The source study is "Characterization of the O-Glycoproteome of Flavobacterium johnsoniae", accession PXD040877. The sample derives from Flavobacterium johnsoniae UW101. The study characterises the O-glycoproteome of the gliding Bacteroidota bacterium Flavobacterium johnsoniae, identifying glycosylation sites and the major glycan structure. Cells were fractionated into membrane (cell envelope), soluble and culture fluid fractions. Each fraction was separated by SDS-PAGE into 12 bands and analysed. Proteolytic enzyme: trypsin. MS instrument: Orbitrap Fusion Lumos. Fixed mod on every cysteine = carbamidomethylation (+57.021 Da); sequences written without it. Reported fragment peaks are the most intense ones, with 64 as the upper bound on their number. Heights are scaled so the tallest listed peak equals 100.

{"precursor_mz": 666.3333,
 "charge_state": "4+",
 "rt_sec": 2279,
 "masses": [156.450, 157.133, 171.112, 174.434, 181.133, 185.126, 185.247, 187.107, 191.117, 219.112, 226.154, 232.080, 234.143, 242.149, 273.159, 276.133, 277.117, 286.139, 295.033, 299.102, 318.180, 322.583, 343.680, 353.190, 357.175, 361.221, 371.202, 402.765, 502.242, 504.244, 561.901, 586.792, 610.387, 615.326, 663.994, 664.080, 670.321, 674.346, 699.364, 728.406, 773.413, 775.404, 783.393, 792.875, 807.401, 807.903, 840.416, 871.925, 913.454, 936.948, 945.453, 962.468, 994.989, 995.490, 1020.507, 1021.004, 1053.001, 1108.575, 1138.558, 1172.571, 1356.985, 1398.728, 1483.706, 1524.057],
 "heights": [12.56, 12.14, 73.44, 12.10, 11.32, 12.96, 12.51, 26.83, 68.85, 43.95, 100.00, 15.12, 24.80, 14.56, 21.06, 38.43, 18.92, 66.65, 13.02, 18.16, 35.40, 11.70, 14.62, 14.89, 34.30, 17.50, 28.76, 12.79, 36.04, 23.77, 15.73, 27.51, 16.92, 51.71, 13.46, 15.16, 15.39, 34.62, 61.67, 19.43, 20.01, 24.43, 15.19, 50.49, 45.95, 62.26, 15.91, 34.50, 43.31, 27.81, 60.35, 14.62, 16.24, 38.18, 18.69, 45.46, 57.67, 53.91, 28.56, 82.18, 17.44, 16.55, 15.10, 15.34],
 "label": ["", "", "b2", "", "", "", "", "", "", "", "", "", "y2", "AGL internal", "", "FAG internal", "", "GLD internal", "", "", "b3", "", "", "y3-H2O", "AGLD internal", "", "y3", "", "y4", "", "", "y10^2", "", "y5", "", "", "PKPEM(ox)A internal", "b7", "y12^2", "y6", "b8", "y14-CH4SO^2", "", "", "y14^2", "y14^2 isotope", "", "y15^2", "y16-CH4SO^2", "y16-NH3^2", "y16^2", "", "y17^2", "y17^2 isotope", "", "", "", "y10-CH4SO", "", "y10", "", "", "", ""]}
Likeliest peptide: VAFAGLDVFESEPKPEM(ox)AILMHSK
Confidence: near certain
Also possible: -
Modifications: oxidation on M17
Mass error: -5.3 ppm
Bonds covered: 13 of 23
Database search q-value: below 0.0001
Species: Flavobacterium johnsoniae
Observed mass: 2661.304 Da
Residues whose order the peaks leave open: V1-A2, A4-D7, S11-E12, P13-K14, P15-A18, S23-K24